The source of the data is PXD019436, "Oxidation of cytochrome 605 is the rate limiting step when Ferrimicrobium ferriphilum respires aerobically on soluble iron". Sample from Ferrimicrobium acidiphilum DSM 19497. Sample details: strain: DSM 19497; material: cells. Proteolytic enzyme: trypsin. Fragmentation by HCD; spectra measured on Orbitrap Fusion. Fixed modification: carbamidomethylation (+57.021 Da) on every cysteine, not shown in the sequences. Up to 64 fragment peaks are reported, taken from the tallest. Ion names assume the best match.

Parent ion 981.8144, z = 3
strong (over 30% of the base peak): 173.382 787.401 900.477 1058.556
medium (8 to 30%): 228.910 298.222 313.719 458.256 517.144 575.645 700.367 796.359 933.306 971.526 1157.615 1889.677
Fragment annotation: 787.401 y7, 1058.556 y10, 900.477 y8, 700.367 y6, 1157.615 y11, 971.526 y9
Best hit: SVTIDDMSLYQEIAGYVSAISPELADR, 0.60; else another sequence or form, 0.40
Measured neutral mass: 2942.421 Da